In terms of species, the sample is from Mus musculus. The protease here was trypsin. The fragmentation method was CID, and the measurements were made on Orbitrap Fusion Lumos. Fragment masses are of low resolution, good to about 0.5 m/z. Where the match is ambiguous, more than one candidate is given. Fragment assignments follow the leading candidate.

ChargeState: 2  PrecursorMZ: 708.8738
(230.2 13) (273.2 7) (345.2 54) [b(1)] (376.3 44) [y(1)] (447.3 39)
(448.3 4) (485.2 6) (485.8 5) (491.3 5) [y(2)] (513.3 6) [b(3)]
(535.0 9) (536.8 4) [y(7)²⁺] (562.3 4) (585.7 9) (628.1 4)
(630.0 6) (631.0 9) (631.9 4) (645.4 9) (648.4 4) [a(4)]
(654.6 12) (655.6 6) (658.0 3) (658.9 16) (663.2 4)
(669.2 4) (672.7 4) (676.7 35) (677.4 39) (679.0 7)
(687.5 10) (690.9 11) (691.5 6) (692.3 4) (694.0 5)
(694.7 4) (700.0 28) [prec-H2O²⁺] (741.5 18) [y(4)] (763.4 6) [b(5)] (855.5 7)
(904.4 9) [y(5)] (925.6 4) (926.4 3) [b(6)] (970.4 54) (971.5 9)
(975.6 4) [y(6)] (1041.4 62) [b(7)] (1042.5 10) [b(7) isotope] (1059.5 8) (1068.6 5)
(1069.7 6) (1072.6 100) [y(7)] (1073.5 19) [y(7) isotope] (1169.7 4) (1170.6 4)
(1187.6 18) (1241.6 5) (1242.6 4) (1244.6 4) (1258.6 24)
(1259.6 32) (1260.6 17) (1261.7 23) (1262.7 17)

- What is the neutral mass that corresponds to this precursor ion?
  Take the m/z, subtract 1.00728, multiply what remains by 2, and you get 1415.733 Da.

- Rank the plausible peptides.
  1. [+229.1629]-DPAYSYDK[+229.1629] 99%

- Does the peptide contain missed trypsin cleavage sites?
  There are none.

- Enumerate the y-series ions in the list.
  y1, y2, y4, y5, y6 and y7.

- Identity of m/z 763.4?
  Ion b(5) is the peak at m/z 763.4: the first 5 residues (DPAYS), charge 1+.